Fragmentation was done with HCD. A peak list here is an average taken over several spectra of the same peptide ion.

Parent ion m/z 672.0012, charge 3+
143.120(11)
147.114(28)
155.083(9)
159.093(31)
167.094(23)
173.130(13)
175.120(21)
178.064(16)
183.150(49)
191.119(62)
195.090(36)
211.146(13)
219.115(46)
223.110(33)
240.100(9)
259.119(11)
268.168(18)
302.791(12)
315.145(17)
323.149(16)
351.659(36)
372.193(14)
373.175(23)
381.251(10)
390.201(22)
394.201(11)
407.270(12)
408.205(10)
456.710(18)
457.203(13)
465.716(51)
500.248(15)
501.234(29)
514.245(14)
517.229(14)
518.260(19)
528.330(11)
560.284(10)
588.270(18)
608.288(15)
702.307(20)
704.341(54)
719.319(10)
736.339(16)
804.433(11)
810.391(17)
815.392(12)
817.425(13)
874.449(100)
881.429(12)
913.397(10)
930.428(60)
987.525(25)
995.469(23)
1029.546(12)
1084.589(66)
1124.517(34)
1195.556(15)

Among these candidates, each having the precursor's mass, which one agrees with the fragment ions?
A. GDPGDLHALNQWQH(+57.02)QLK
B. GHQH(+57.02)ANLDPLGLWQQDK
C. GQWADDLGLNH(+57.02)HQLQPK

Selected: B, GHQH(+57.02)ANLDPLGLWQQDK. Matched b and y fragment ions: 1 for A, 20 for B and 1 for C.

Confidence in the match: 98%
Fragment matches:
  147.114 y1
  159.093 immonium W
  167.094 a2
  183.150 internal PL-CO
  195.090 b2
  211.146 internal PL
  259.119 b4 2+
  268.168 internal PLG
  315.145 internal WQ
  323.149 b3
  351.659 b6 2+
  372.193 y3-H2O
  373.175 y3-NH3
  381.251 internal PLGL
  390.201 y3
  408.205 b7 2+
  456.710 b8-H2O 2+
  457.203 b8-NH3 2+
  465.716 b8 2+
  500.248 y4-H2O
  501.234 y4-NH3
  514.245 b9 2+
  517.229 b4
  518.260 y4
  588.270 b5
  702.307 b6
  704.341 y5
  815.392 b7
  817.425 y6
  874.449 y7
  913.397 b8-NH3
  930.428 b8
  987.525 y8
  1084.589 y9